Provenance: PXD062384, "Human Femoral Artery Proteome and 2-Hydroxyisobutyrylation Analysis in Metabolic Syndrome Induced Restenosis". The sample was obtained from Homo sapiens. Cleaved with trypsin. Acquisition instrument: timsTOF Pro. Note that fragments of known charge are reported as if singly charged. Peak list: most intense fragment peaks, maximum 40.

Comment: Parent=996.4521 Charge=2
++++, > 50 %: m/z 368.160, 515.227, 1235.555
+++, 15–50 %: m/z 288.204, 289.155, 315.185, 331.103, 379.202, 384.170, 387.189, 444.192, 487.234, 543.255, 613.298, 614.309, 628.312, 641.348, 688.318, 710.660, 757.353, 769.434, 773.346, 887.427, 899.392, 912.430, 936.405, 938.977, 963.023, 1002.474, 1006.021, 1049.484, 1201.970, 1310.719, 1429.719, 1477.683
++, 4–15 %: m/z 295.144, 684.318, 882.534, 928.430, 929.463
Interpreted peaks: 613.298 = y5 | 773.346 = y6 | 936.405 = y7 | 1049.484 = y8 | 1235.555 = y10 | 1477.683 = y12 | 368.160 = b3 | 515.227 = b4 | 628.312 = b5 | 757.353 = b6 | 487.234 = a4
Match: GYFFIEGELYC(+57.02)ETHAR (99%)
Formula: C91H126N22O27S | Calculated monoisotopic mass: 1990.8883 Da | Mass error: +0.7 ppm | Bond coverage: 8 of 15 | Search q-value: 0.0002 | Organism: Homo sapiens